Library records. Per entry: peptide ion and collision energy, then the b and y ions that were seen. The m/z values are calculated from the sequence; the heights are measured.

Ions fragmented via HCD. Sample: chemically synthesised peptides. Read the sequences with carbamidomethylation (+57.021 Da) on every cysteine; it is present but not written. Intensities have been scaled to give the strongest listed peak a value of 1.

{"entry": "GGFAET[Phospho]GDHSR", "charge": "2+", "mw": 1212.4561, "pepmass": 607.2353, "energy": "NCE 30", "ions": [[175.12, 0.20, "y1+"], [262.12, 1.00, "b3+"], [262.15, 0.29, "y2+"], [333.16, 0.34, "b4+"], [399.21, 0.54, "y3+"], [441.16, 0.09, "y7++"], [462.20, 0.09, "b5+"], [476.68, 0.47, "y8++"], [514.24, 0.18, "y4+"], [550.21, 0.24, "y9++"], [571.26, 0.84, "y5+"], [578.72, 0.05, "y10++"], [752.27, 0.15, "y6+"], [881.31, 0.22, "y7+"], [952.35, 0.34, "y8+"]]}

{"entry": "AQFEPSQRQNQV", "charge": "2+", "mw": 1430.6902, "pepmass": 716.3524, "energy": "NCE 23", "ions": [[200.10, 0.39, "b2+"], [246.14, 0.05, "y2+"], [347.17, 0.23, "b3+"], [360.19, 0.03, "y3+"], [476.21, 0.34, "b4+"], [478.75, 0.21, "y8++"], [488.25, 0.02, "y4+"], [543.27, 0.03, "y9++"], [593.78, 0.03, "b10++"], [616.80, 0.25, "y10++"], [644.35, 0.07, "y5+"], [657.81, 0.32, "b11++"], [660.30, 0.02, "b6+"], [680.83, 0.03, "y11++"], [772.41, 0.03, "y6+"], [788.36, 0.03, "b7+"], [859.44, 0.03, "y7+"], [944.46, 0.03, "b8+"], [956.49, 1.00, "y8+"], [1072.52, 0.05, "b9+"], [1085.53, 0.20, "y9+"], [1186.56, 0.07, "b10+"], [1232.60, 0.27, "y10+"]]}

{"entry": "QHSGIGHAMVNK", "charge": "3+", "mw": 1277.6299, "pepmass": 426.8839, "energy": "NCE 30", "ions": [[147.11, 0.44, "y1+"], [177.08, 0.01, "b3++"], [261.16, 0.61, "y2+"], [266.12, 0.21, "b2+"], [359.17, 0.08, "b7++"], [360.22, 0.28, "y3+"], [378.69, 0.30, "y7++"], [394.69, 0.07, "b8++"], [410.18, 0.03, "b4+"], [435.24, 0.07, "y8++"], [463.75, 0.12, "y9++"], [491.26, 0.37, "y4+"], [507.26, 0.44, "y10++"], [523.26, 0.19, "b5+"], [562.30, 1.00, "y5+"], [566.77, 0.03, "b11++"], [575.79, 0.02, "y11++"], [580.28, 0.17, "b6+"], [699.36, 0.13, "y6+"], [756.38, 0.26, "y7+"], [926.49, 0.02, "y9+"]]}

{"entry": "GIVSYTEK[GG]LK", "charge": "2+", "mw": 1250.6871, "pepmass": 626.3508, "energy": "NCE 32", "ions": [[147.11, 0.05, "y1+"], [171.11, 0.29, "b2+"], [260.20, 0.03, "y2+"], [270.18, 0.12, "b3+"], [357.21, 0.05, "b4+"], [502.33, 0.12, "y3+"], [541.30, 0.05, "y8++"], [631.38, 0.16, "y4+"], [732.43, 0.49, "y5+"], [895.49, 0.42, "y6+"], [982.52, 1.00, "y7+"], [1081.59, 0.36, "y8+"]]}

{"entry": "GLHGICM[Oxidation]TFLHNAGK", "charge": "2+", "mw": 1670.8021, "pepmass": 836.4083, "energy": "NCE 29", "ions": [[204.13, 0.16, "y2+"], [275.17, 0.18, "y3+"], [308.17, 0.88, "b3+"], [365.19, 0.62, "b4+"], [389.21, 0.52, "y4+"], [478.28, 0.36, "b5+"], [526.27, 0.50, "y5+"], [638.31, 0.10, "b6+"], [639.36, 0.13, "y6+"], [642.30, 0.16, "b11++"], [682.83, 0.18, "y12++"], [699.33, 0.49, "b12++"], [734.84, 0.30, "b13++"], [751.36, 1.00, "y13++"], [786.43, 0.12, "y7+"], [887.47, 0.12, "y8+"], [1033.46, 0.14, "b9+"], [1034.51, 0.13, "y9+"], [1146.54, 0.26, "b10+"], [1194.54, 0.34, "y10+"], [1283.60, 0.20, "b11+"], [1307.62, 0.13, "y11+"], [1364.64, 0.47, "y12+"]]}

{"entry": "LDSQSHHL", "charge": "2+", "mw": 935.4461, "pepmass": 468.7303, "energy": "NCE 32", "ions": [[132.10, 0.03, "y1+"], [229.12, 0.64, "b2+"], [269.16, 0.81, "y2+"], [311.16, 0.09, "y5++"], [316.15, 0.06, "b3+"], [354.67, 0.33, "y6++"], [403.18, 0.08, "b7++"], [406.22, 0.26, "y3+"], [412.19, 0.40, "y7++"], [493.25, 0.58, "y4+"], [621.31, 0.14, "y5+"], [708.34, 0.99, "y6+"], [805.36, 0.27, "b7+"], [823.37, 1.00, "y7+"]]}

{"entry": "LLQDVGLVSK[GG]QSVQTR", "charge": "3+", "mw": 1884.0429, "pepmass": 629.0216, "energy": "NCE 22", "ions": [[175.12, 0.01, "y1+"], [227.18, 0.25, "b2+"], [276.17, 0.03, "y2+"], [355.23, 0.07, "b3+"], [359.70, 0.01, "y6++"], [404.23, 0.05, "y3+"], [470.26, 0.04, "b4+"], [480.76, 0.04, "y7++"], [503.29, 0.04, "y4+"], [524.28, 0.17, "y8++"], [569.33, 0.07, "b5+"], [573.81, 0.08, "y9++"], [584.34, 0.02, "b10++"], [590.33, 0.10, "y5+"], [626.35, 0.02, "b6+"], [630.36, 0.05, "y10++"], [648.37, 0.01, "b11++"], [658.87, 0.32, "y11++"], [708.40, 0.10, "y12++"], [718.38, 0.09, "y6+"], [739.43, 0.03, "b7+"], [765.92, 0.35, "y13++"], [829.94, 1.00, "y14++"], [838.50, 0.03, "b8+"], [886.49, 0.13, "y15++"], [960.52, 0.02, "y7+"], [1047.55, 0.06, "y8+"], [1146.62, 0.02, "y9+"]]}

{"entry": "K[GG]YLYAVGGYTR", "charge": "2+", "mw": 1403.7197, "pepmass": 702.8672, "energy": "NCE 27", "ions": [[175.12, 0.05, "y1+"], [276.17, 0.02, "y2+"], [406.21, 0.24, "b2+"], [439.23, 0.02, "y3+"], [496.25, 0.06, "y4+"], [500.27, 0.02, "y9++"], [519.29, 0.40, "b3+"], [553.27, 0.44, "y5+"], [652.34, 0.33, "y6+"], [682.36, 0.16, "b4+"], [723.38, 0.55, "y7+"], [753.39, 0.13, "b5+"], [852.46, 0.14, "b6+"], [886.44, 0.86, "y8+"], [999.53, 1.00, "y9+"], [1162.59, 0.26, "y10+"]]}

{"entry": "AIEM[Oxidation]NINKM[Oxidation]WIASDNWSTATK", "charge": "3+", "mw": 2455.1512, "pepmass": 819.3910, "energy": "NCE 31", "ions": [[147.11, 0.27, "y1+"], [185.13, 0.33, "b2+"], [248.16, 0.12, "y2+"], [314.17, 0.18, "b3+"], [319.20, 0.09, "y3+"], [420.25, 0.24, "y4+"], [461.21, 0.09, "b4+"], [507.28, 0.39, "y5+"], [539.26, 0.12, "b9++"], [632.30, 0.09, "b10++"], [688.33, 0.21, "b6+"], [690.33, 0.06, "y12++"], [693.36, 0.15, "y6+"], [802.38, 0.18, "b7+"], [807.40, 0.21, "y7+"], [922.43, 0.18, "y8+"], [930.47, 0.24, "b8+"], [998.48, 0.06, "y17++"], [1009.46, 0.52, "y9+"], [1077.51, 0.33, "b9+"], [1080.50, 1.00, "y10+"], [1193.58, 0.24, "y11+"], [1263.59, 0.12, "b10+"], [1379.66, 0.06, "y12+"]]}

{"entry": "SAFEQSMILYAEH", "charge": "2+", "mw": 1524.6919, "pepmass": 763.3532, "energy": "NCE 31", "ions": [[156.08, 1.00, "y1+"], [159.08, 0.18, "b2+"], [285.12, 0.24, "y2+"], [306.14, 0.46, "b3+"], [356.16, 0.58, "y3+"], [373.20, 0.02, "y6++"], [435.19, 0.19, "b4+"], [519.22, 0.65, "y4+"], [563.25, 0.05, "b5+"], [632.30, 0.63, "y5+"], [745.39, 0.40, "y6+"], [876.43, 0.26, "y7+"], [894.40, 0.02, "b8+"], [963.46, 0.53, "y8+"], [1091.52, 0.19, "y9+"], [1220.56, 0.18, "y10+"], [1367.63, 0.04, "y11+"]]}

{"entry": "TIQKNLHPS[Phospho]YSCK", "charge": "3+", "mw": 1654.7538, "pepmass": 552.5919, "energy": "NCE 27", "ions": [[147.11, 0.18, "y1+"], [215.14, 0.57, "b2+"], [236.15, 0.54, "b4++"], [307.14, 0.06, "y2+"], [343.20, 0.14, "b3+"], [394.18, 0.07, "y3+"], [411.15, 1.00, "y6++"], [418.24, 0.38, "b7++"], [479.68, 0.06, "y7++"], [557.24, 0.14, "y4+"], [593.24, 0.20, "y9++"], [657.29, 0.48, "y10++"], [698.42, 0.11, "b6+"], [721.32, 0.86, "y11++"], [821.29, 0.31, "y6+"], [835.48, 0.45, "b7+"]]}

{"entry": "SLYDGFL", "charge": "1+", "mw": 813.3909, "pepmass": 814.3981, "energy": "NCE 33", "ions": [[132.10, 0.06, "y1+"], [201.12, 1.00, "b2+"], [279.17, 0.34, "y2+"], [336.19, 0.07, "y3+"], [364.19, 0.21, "b3+"], [451.22, 0.08, "y4+"], [479.21, 0.20, "b4+"], [536.24, 0.18, "b5+"], [614.28, 0.16, "y5+"], [683.30, 0.10, "b6+"]]}

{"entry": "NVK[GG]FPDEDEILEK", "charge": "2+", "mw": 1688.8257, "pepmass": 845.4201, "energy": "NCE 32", "ions": [[147.11, 0.05, "y1+"], [214.12, 0.08, "b2+"], [276.16, 0.05, "y2+"], [389.24, 0.10, "y3+"], [456.26, 0.35, "b3+"], [502.32, 0.09, "y4+"], [544.26, 0.03, "y9++"], [603.32, 0.11, "b4+"], [617.80, 0.01, "y10++"], [631.37, 0.08, "y5+"], [738.86, 0.04, "y11++"], [746.39, 0.05, "y6+"], [788.40, 0.02, "y12++"], [875.44, 0.09, "y7+"], [990.46, 0.06, "y8+"], [1087.52, 1.00, "y9+"], [1234.58, 0.39, "y10+"], [1476.72, 0.08, "y11+"]]}